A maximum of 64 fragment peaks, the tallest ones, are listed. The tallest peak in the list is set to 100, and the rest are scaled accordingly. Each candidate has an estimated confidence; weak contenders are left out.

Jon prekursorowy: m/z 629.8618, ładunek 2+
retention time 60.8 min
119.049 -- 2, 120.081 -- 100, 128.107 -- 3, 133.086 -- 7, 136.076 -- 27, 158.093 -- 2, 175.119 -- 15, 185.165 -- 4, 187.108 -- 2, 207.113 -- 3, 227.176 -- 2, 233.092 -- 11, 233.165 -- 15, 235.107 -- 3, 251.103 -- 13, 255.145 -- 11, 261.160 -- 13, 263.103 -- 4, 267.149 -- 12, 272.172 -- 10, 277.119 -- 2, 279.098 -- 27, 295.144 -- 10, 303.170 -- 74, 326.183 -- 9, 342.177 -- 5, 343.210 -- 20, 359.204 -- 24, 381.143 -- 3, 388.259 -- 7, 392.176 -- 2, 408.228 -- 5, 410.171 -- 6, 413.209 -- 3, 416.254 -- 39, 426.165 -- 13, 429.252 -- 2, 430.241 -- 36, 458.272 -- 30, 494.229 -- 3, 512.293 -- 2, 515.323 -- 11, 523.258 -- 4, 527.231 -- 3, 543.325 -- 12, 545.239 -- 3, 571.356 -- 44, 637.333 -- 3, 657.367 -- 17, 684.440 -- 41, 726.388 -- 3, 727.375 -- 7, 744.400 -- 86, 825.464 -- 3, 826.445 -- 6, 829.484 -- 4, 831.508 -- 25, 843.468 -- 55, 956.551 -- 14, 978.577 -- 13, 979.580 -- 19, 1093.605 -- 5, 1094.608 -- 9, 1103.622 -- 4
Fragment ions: [(175.119, "y1 +R"), (343.210, "y3 +PA"), (430.241, "y4 +S"), (543.325, "y5 +L"), (657.367, "y6 +N"), (744.400, "y7 +S"), (843.468, "y8 +V"), (956.551, "y9 +L"), (1103.622, "y10 +F"), (303.170, "b2 +(ac)-IF"), (416.254, "b3 +L"), (515.323, "b4 +V"), (829.484, "b7 +SNL"), (158.093, "y1-NH3"), (326.183, "y3-NH3"), (726.388, "y7-H2O"), (727.375, "y7-NH3"), (825.464, "y8-H2O"), (826.445, "y8-NH3"), (128.107, "a1"), (388.259, "a3"), (187.108, "internal-VS"), (233.165, "internal-FL-CO"), (261.160, "internal-FL"), (120.081, "imm(F)")]
Proposed sequence: (ac)-IFLVSNLSPAR (98%)
Modified residues: acetylation on the N-terminus
Molecular formula: C58H95N15O16
Precursor mass error: +0.7 ppm
Backbone bonds with an ion: 9 of 10
Order not shown by the fragments: P9-A10
Likely interfering peptide: YDFFLLVSPR/2 at m/z 628.84, with y2 272.172, b2 279.098, y3 359.204, b3 426.165, y4 458.272, y5 571.356, y6 684.440, y7 831.508, y8 978.577, y9 1093.605

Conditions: The material is from Homo sapiens. For digestion, trypsin was used. Which fragmentation method? HCD.